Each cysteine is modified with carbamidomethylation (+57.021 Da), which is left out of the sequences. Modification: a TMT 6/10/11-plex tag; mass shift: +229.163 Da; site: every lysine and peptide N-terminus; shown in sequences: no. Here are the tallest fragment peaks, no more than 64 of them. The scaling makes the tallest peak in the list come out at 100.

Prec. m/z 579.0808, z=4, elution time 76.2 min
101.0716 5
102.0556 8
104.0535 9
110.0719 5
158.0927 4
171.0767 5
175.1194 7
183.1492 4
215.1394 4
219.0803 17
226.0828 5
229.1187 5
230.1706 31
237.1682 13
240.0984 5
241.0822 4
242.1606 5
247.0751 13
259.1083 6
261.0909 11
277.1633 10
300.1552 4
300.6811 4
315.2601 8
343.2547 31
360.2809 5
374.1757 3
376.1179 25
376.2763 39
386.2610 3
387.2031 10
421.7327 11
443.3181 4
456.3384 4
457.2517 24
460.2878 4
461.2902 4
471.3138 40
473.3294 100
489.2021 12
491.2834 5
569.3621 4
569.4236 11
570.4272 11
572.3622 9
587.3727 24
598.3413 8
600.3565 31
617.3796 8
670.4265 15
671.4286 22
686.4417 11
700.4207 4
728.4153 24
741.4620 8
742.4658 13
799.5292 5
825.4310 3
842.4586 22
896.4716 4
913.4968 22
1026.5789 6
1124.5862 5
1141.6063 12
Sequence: LQEQNAIDMEIIVNPK 99%
Chemical formula: C96[13C]8H175N23[15N]2O31S; Calculated monoisotopic mass: 2312.2816 Da; Mass error: +5.4 ppm; Intensity explained: 71%; Bond coverage: 13 of 15; Protein's organism: Mus musculus; Order taken from the database: M9-I11
Matched peaks: imm(Q) at 101.0716; imm(E) at 102.0556; imm(M) at 104.0535; int DM-CO at 219.0803; int ID at 229.1187; tag ion at 230.1706; y2^2 at 237.1682; int DM at 247.0751; int ME at 261.0909; int AID at 300.1552; a1 at 315.2601; b1 at 343.2547; int MEI at 374.1757; int DME at 376.1179; y1 at 376.2763; a2 at 443.3181; b2 at 471.3138; y2 at 473.3294; int IDME at 489.2021; y3-H2O at 569.3621; a3 at 572.3622; y3 at 587.3727; b3 at 600.3565; y4 at 686.4417; a4 at 700.4207; b4 at 728.4153; y5 at 799.5292; b5-NH3 at 825.4310; b5 at 842.4586; b6-NH3 at 896.4716; b6 at 913.4968; b7 at 1026.5789; b8-NH3 at 1124.5862; b8 at 1141.6063

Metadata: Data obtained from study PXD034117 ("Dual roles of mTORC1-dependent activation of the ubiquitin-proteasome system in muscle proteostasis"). Species: Mus musculus. Conditions of this sample: material: skeletal muscle. The protease used was trypsin. MS instrument: Q Exactive HF.